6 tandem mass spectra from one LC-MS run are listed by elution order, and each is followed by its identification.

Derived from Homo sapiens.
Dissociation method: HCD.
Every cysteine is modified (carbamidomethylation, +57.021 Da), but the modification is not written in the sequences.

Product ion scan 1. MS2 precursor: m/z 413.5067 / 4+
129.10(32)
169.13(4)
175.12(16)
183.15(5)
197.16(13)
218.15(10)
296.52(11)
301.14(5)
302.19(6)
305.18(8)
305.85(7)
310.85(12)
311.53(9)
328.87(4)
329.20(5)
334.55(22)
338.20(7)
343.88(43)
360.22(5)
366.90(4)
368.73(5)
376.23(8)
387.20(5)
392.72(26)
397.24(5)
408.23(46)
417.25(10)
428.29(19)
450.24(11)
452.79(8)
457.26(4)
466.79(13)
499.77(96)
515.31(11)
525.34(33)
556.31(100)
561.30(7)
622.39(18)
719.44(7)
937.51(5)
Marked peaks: 129.10 (y1-H2O) | 218.15 (y2) | 311.53 (b8³⁺) | 343.88 (b9³⁺) | 360.22 (b6-NH3²⁺) | 368.73 (b6²⁺) | 376.23 (b10³⁺) | 428.29 (y4) | 466.79 (b8²⁺) | 515.31 (b9²⁺) | 525.34 (y5) | 622.39 (y6) | 719.44 (y7)
ID: KRPEKPVPPPPPIAK, probability 0.90
Mass error: -0.2 ppm; From protein: CD2-associated protein (CD2AP, Q9Y5K6); Protein positions: 411-425

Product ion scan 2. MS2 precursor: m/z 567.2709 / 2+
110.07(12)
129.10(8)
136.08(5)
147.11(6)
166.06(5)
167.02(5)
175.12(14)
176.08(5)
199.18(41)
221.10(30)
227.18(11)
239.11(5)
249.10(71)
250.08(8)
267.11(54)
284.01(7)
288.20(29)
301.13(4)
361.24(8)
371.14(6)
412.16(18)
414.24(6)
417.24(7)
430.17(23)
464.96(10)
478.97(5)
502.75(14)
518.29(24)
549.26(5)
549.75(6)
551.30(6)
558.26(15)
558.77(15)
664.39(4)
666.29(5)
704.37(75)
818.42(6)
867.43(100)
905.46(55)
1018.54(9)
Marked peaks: 110.07 (immonium H) | 136.08 (immonium Y) | 175.12 (y1) | 239.11 (a2) | 249.10 (b2-H2O) | 267.11 (b2) | 288.20 (y2) | 301.13 (internal HY) | 412.16 (b3-H2O) | 417.24 (y3) | 430.17 (b3) | 502.75 (y7²⁺) | 518.29 (y4) | 558.26 (p-H2O²⁺) | 558.77 (p-H2O²⁺+i) | 704.37 (y5) | 867.43 (y6)
ID: EHYWTELR, probability 0.99
Mass error: -2.6 ppm; From protein: Signal-transducing adaptor protein 1 (STAP1, Q9ULZ2); Protein positions: 43-50

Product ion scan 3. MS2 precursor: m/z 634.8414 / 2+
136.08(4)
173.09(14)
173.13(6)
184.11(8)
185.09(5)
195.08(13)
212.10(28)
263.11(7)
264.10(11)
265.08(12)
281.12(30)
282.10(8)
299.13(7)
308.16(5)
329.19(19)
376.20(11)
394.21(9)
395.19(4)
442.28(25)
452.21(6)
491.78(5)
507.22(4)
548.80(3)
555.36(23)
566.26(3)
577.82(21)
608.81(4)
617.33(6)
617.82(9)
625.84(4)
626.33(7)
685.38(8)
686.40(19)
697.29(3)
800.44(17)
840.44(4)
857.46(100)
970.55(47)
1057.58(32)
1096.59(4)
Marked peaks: 173.09 (y2) | 184.11 (a2) | 185.09 (internal PS) | 195.08 (b2-NH3) | 212.10 (b2) | 281.12 (b3-H2O) | 282.10 (b3-NH3) | 299.13 (b3) | 329.19 (y3) | 394.21 (b4-H2O) | 395.19 (b4-NH3) | 442.28 (y4) | 452.21 (b5-NH3) | 548.80 (b10²⁺) | 555.36 (y5) | 566.26 (b6-NH3) | 577.82 (y11²⁺) | 625.84 (p-H2O²⁺) | 686.40 (y6) | 697.29 (b7-NH3) | 800.44 (y7) | 840.44 (y8-NH3) | 857.46 (y8) | 970.55 (y9) | 1057.58 (y10) | 1096.59 (b10)
ID: NPSLGNMILRPG, probability 0.99
Mass error: -1.9 ppm; From protein: Signal-transducing adaptor protein 1 (STAP1, Q9ULZ2); Protein positions: 194-205

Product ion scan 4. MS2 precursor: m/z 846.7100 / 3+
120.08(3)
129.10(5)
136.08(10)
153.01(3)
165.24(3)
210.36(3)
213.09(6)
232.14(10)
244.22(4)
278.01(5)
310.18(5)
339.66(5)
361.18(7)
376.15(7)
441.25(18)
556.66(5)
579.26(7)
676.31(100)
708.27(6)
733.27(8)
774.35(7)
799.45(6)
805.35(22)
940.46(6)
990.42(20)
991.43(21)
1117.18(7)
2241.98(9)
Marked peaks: 120.08 (immonium F) | 232.14 (y2) | 361.18 (y3) | 579.26 (y5) | 676.31 (y6) | 805.35 (y7) | 990.42 (y9) | 991.43 (y9+i)
ID: NLRPFICSTDENTGQEPSMEGR, probability 0.90
Mass error: -7.6 ppm; From protein: Signal-transducing adaptor protein 1 (STAP1, Q9ULZ2); Protein positions: 263-284

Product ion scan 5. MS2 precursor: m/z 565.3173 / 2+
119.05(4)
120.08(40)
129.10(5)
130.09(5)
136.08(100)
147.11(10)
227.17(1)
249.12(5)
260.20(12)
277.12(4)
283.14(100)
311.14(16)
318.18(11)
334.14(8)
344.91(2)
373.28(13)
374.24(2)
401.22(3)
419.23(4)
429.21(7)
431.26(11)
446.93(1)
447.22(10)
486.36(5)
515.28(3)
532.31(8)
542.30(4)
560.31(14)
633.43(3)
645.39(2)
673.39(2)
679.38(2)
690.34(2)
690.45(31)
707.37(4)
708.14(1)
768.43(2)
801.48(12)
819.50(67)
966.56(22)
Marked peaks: 120.08 (immonium F) | 129.10 (y1-H2O) | 130.09 (y1-NH3) | 136.08 (immonium Y) | 147.11 (y1) | 227.17 (internal LL) | 249.12 (internal FE-CO) | 260.20 (y2) | 277.12 (internal FE) | 283.14 (a2) | 311.14 (b2) | 318.18 (internal GFL) | 334.14 (internal FEG) | 373.28 (y3) | 374.24 (internal FLL) | 431.26 (internal GFLL) | 447.22 (internal EGFL) | 486.36 (y4) | 633.43 (y5) | 690.45 (y6) | 801.48 (y7-H2O) | 819.50 (y7) | 966.56 (y8)
ID: YFEGFLLIK, probability 0.99
Mass error: -1.7 ppm; From protein: Signal-transducing adaptor protein 1 (STAP1, Q9ULZ2); Protein positions: 27-35

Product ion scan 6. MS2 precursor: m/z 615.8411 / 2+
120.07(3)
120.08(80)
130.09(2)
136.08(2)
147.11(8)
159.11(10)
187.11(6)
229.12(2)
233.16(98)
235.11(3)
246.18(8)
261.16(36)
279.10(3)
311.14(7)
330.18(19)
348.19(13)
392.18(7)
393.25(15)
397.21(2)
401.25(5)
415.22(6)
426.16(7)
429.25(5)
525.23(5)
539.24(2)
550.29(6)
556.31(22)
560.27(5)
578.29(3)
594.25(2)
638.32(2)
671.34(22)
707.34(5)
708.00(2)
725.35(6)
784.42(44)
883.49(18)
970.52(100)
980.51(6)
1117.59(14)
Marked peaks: 120.08 (immonium F) | 130.09 (y1-NH3) | 136.08 (immonium Y) | 147.11 (y1) | 159.11 (internal SV-CO) | 187.11 (internal SV) | 229.12 (internal ID) | 233.16 (a2) | 235.11 (internal FS) | 246.18 (y2) | 261.16 (b2) | 279.10 (internal DY) | 311.14 (internal YF) | 330.18 (b3-H2O) | 348.19 (b3) | 392.18 (internal IDY) | 393.25 (y3) | 415.22 (internal SVID) | 426.16 (internal DYF) | 429.25 (b4-H2O) | 525.23 (internal DYFV) | 550.29 (y9-H2O²⁺) | 556.31 (y4) | 671.34 (y5) | 784.42 (y6) | 883.49 (y7) | 970.52 (y8) | 1117.59 (y9)
ID: LFSVIDYFVK, probability 0.99
Mass error: -1.6 ppm; From protein: Signal-transducing adaptor protein 1 (STAP1, Q9ULZ2); Protein positions: 249-258